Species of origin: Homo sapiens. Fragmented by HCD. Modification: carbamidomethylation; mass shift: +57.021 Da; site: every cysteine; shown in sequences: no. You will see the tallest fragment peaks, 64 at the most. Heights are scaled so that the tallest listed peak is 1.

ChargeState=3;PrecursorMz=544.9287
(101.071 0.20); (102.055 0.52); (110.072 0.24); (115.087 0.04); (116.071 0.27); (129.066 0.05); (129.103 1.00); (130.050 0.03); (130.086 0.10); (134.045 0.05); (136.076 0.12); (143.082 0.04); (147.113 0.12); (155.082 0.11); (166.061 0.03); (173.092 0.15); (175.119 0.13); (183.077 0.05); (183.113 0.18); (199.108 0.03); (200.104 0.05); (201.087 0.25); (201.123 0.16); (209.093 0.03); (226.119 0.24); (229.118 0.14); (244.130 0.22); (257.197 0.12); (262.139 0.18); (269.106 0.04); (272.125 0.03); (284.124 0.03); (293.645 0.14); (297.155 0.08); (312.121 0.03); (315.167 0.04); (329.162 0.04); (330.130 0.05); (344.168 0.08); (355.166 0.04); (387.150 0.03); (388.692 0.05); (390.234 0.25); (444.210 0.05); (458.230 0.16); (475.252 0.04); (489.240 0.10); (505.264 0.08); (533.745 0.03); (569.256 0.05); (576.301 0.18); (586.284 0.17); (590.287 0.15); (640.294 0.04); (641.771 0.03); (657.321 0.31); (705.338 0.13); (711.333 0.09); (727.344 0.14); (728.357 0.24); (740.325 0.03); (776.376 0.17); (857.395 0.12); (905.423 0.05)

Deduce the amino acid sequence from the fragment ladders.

From precursor m/z 544.9287 and charge 3+, the neutral mass comes to 1631.764 Da.

y series, reading in from the C-terminus, initial value water plus a proton (19.018):
y1 134.045: +115.027 = D
y2 262.139: +128.094 = K
y3 390.234: +128.095 = K
y4 505.264: +115.030 = possibly D
y5 576.301: +71.037 = A
y6 705.338: +129.037 = E
y7 776.376: +71.038 = A
y8 905.423: +129.047 = E
The gap from the last y ion to the whole peptide (MH+) is 727.35, which corresponds to a gap (residues unknown)

Starting from a proton (1.007), the b series reads from the N-terminus:
b2 244.130: +243.123 = a gap (could be D + K, or R + S, in either order)
b4 458.230: +214.100 = a gap (could be D + V, in either order)
b5 586.284: +128.054 = Q
b6 657.321: +71.037 = A
b7 728.357: +71.036 = A
b8 857.395: +129.038 = E

The steps fix [gap 243.123][gap 214.100]QAAEAEA[gap 115.030]KKD, where a mass stands for residues that they leave open.

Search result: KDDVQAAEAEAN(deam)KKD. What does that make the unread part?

243.123: KD, 243.122 by calculation
214.100: DV, 214.095 by calculation
115.030: N(deam), 115.027 by calculation
Total: 1631.764 Da calculated, 1631.764 Da from the precursor.

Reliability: 0.99
Fragment ions: 101.071 -> Imm-Q, 102.055 -> Imm-E, 134.045 -> y1, 226.119 -> b2-H2O, 244.130 -> b2, 262.139 -> y2, 272.125 -> AAE internal, 293.645 -> b5++, 315.167 -> AN(deam)K internal, 329.162 -> b6++, 330.130 -> DDV internal, 344.168 -> y6-H2O++, 387.150 -> AEAN(deam) internal, 388.692 -> y7++, 390.234 -> y3, 444.210 -> y8-H2O++, 458.230 -> b4, 505.264 -> y4, 569.256 -> b5-NH3, 576.301 -> y5, 586.284 -> b5, 640.294 -> b6-NH3, 657.321 -> b6, 705.338 -> y6, 711.333 -> b7-NH3, 728.357 -> b7, 776.376 -> y7, 857.395 -> b8, 905.423 -> y8